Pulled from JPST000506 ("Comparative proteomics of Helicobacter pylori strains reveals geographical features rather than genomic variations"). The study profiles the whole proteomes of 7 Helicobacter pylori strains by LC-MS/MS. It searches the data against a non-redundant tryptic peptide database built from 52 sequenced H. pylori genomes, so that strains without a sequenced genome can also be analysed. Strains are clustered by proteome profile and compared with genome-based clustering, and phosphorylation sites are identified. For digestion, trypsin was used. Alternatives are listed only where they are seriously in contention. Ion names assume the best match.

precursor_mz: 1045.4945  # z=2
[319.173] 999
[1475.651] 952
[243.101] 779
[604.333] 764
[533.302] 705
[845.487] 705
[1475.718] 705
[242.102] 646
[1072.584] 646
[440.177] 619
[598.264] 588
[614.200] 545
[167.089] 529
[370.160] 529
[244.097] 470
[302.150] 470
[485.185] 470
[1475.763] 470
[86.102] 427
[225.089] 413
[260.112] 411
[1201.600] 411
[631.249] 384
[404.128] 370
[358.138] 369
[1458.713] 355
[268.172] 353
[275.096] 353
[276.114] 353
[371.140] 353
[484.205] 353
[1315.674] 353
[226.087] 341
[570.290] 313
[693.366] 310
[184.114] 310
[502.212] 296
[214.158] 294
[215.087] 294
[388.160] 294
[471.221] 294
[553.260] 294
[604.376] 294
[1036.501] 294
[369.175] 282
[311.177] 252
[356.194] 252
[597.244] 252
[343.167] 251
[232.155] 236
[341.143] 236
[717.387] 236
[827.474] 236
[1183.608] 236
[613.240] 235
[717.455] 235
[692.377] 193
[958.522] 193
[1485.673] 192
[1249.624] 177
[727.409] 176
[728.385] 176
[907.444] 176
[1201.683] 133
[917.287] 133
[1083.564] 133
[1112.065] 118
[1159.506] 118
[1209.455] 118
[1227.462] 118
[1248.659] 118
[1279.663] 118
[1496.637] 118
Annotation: 319.173 y3; 533.302 y5; 604.333 y6; 845.487 y8; 1072.584 y10; 1201.683 y11; 1315.674 y12; 1475.718 y13; 260.112 b2; 388.160 b3; 502.212 b4; 302.150 y3-NH3; 827.474 y8-H2O; 1183.608 y11-H2O; 1458.713 y13-NH3; 907.444 y16-NH3++; 242.102 b2-H2O; 370.160 b3-H2O; 371.140 b3-NH3; 484.205 b4-H2O; 485.185 b4-NH3; 598.264 b5-NH3; 1036.501 parent-H2O++; 356.194 QNI internal; 358.138 NEN internal; 404.128 C(+57.02)NE internal; 471.221 NENI internal
Peptide matches: {"QMQNIC(+57.02)NENIQIATISGR": "99%"}
Calculated mass: 2089.0045 Da
Precursor mass error: -14.4 ppm
Intensity explained: 46%
Cleavages seen: 11 of 17
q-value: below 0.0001
Source protein: 2,3-bisphosphoglycerate-independent phosphoglycerate mutase (gpmI, Q9ZKM7)
Position in protein: 160-177
Observed mass: 2088.974 Da